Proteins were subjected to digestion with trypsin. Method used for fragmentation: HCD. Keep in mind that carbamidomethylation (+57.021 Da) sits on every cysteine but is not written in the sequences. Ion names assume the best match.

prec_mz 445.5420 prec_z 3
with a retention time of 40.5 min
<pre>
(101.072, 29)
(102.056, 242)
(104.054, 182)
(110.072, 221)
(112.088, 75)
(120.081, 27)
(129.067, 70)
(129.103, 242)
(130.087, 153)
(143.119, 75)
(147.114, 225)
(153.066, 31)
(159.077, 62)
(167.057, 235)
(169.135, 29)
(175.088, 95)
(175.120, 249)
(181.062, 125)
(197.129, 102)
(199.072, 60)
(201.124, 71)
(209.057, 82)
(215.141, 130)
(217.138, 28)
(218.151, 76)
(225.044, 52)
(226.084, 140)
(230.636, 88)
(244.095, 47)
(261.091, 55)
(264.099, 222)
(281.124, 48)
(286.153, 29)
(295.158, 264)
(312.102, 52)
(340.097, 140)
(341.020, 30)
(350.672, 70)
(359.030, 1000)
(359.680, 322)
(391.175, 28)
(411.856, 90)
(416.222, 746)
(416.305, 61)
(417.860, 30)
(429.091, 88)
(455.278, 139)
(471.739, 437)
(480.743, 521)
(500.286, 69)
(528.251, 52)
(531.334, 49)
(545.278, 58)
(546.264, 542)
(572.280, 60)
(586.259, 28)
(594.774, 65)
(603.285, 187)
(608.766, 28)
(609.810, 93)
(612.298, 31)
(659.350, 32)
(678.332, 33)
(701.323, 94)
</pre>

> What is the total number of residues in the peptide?
It contains 10 residues.

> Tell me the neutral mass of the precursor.
The neutral mass is 1333.604 Da, from (m/z − 1.00728) × 3.

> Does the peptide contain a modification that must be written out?
No, there is none to report.

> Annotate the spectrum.
175.120 (y1); 230.636 (y3++); 295.158 (y4++); 359.680 (y5++); 416.222 (y6++); 480.743 (y7++); 546.264 (y8++); 603.285 (y9++); 244.095 (b2); 286.153 (y2-H2O); 572.280 (y4-NH3); 701.323 (y5-NH3); 350.672 (y5-H2O++); 471.739 (y7-H2O++); 594.774 (y9-NH3++); 226.084 (b2-H2O); 102.056 (a1); 261.091 (internal ME); 104.054 (imm(M)); 112.088 (imm(R-NH3))

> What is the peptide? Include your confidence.
ENMEIEERER
Match probability: 0.99

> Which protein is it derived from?
SWI/SNF-related matrix-associated actin-dependent regulator of chromatin subfamily A member 1 (SMARCA1, P28370), residues 1014 to 1023.

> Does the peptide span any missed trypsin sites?
Missed cleavages: 1; C-terminal to R8.

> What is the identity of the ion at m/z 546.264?
The signal at m/z 546.264 is annotated y8++: the last 8 residues (MEIEERER), charge 2+.

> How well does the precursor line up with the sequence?
Since the calculated m/z is 445.5384, the error works out to +8.2 ppm.